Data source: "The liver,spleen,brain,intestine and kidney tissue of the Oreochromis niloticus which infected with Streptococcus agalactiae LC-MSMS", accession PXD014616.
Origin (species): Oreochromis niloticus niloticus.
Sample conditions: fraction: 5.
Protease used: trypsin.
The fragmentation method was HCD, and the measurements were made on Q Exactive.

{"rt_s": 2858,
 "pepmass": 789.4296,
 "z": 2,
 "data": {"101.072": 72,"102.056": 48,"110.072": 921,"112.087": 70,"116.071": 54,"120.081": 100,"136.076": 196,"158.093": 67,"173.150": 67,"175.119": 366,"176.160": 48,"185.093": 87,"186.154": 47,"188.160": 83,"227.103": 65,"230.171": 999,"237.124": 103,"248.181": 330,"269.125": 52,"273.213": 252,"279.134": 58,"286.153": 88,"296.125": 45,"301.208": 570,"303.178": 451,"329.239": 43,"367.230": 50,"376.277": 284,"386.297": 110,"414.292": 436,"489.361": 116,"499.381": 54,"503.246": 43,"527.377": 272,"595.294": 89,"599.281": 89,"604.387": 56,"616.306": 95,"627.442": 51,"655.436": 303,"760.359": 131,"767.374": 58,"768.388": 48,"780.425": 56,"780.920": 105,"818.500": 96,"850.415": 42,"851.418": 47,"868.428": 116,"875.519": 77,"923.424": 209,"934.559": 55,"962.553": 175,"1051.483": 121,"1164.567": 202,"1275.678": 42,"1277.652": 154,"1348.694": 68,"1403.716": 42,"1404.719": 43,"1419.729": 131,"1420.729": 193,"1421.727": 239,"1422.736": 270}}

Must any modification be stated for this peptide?
Yes, the following: a TMT 6/10/11-plex tag on the N-terminus.

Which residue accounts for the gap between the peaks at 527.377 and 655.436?
Measured gap 128.059 versus residue mass 128.059: a match to glutamine (Q).

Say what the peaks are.
| m/z | ion |
|---|---|
| 101.07 | imm. Q |
| 102.06 | imm. E |
| 112.09 | imm. R-NH3 |
| 136.08 | imm. Y |
| 158.09 | y1-NH3 |
| 175.12 | y1 |
| 185.09 | internal SP |
| 230.17 | intact tag |
| 273.21 | a1 |
| 286.15 | y2-NH3 |
| 301.21 | b1 |
| 303.18 | y2 |
| 386.30 | a2 |
| 414.29 | b2 |
| 499.38 | a3 |
| 527.38 | b3 |
| 599.28 | y5-NH3 |
| 616.31 | y5 |
| 627.44 | a4 |
| 655.44 | b4 |
| 760.36 | y7 |
| 780.43 | precursor-H2O 2+ |
| 780.92 | precursor-NH3 2+ |
| 818.50 | b5 |
| 875.52 | b6 |
| 923.42 | y8 |
| 934.56 | a7 |
| 962.55 | b7 |
| 1051.48 | y9 |
| 1164.57 | y10 |
| 1275.68 | b10 |
| 1277.65 | y11 |

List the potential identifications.
(tmt)-ALLQYGSPSEQR [confident]

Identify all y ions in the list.
y1, y2, y5, y7, y8, y9, y10 and y11.

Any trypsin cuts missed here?
No missed sites.

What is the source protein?
Collagen alpha-2(VI) chain (COL6A2, A0A669DD31), residues 900 to 911.